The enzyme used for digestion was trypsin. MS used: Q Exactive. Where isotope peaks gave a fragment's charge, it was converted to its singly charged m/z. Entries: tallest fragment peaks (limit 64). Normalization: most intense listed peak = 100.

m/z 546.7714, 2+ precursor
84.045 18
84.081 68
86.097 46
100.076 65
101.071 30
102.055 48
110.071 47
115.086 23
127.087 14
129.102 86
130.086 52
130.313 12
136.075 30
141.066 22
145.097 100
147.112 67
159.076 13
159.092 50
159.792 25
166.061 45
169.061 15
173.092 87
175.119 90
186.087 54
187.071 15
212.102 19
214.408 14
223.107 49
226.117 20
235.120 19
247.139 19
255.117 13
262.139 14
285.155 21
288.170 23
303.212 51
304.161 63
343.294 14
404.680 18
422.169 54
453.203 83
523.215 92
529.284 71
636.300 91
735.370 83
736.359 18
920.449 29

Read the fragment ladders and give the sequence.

The 2+ precursor at m/z 546.7714 corresponds to a neutral mass of 1091.528 Da.

With water plus a proton (19.018) as the starting point, the y ladder from the C-terminus reads:
y1 147.112: +128.094 = K
y2 262.139: +115.027 = D
y3 422.169: +160.030 = C(+57.02)
y4 523.215: +101.046 = T
y5 636.300: +113.085 = L/I
y6 735.370: +99.070 = V
y8 920.449: +185.079 = a gap that fits A + N, or G + Q (order open)
From: last y ion; to: whole peptide (MH+); difference: 172.09 = a gap that fits A + T (order open)

These singly charged ions give only part of the sequence: [gap 172.09][gap 185.079]VLTC(cam)DK. Mass does not tell L from I, so L stands for either.

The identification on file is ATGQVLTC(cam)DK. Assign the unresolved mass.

AT accounts for the 172.09 gap (calc. 172.085).
GQ accounts for the 185.079 gap (calc. 185.080).
Calculated mass 1091.528 Da; observed 1091.528 Da.

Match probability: 0.99
Ions assigned:
84.045: imm Q-NH3
84.081: imm K-NH3
86.097: imm L/I
101.071: imm Q
129.102: y1-H2O
130.086: y1-NH3
145.097: a2
147.112: y1
173.092: b2
212.102: b3-H2O
262.139: y2
285.155: int. GQV
422.169: y3
523.215: y4
636.300: y5
735.370: y6
920.449: y8